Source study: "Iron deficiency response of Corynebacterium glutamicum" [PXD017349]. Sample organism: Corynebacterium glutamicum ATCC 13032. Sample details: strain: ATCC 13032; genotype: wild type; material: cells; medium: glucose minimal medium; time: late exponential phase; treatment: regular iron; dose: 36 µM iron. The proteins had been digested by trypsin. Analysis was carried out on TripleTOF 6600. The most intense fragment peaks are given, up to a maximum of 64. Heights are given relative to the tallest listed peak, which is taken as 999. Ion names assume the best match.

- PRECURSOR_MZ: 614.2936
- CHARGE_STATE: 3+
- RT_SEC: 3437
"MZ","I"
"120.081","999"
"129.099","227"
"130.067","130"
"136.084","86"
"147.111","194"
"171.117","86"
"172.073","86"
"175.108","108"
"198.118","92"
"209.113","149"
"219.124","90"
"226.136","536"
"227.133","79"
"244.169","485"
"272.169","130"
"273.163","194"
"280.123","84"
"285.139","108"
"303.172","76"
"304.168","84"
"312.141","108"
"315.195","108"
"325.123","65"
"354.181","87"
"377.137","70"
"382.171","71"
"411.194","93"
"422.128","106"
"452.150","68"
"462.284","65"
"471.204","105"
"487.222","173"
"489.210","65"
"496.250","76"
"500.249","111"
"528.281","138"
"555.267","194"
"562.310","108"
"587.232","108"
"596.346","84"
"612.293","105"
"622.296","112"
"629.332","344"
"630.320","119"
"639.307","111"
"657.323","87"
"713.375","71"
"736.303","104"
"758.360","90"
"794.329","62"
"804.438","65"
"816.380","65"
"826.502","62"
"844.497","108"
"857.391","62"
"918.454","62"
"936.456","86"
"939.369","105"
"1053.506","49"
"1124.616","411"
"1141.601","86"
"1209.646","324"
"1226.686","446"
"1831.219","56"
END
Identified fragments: 120.081 (imm F), 244.169 (y2), 629.332 (a6), 273.163 (y5-H2O++), 487.222 (b4), 354.181 (b3-H2O), 657.323 (b6), 936.456 (y9), 918.454 (y9-H2O)
Top candidate: [Acetyl]-SNKDGLFTDGNSTFAPK
Certainty: highly likely
Modified residues: acetylation on the N-terminus; Elemental formula: C80H121N21O29; Calculated monoisotopic mass: 1839.8639 Da; Error: -2.7 ppm; Intensity explained: 27%; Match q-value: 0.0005; From protein: Hypothetical membrane protein (Cgl0298, Q8NTK9); Protein positions: 2-18; Species: Corynebacterium glutamicum; Residues whose order the peaks leave open: S1-D4, G5-L6, F7-T8, D9-A15, P16-K17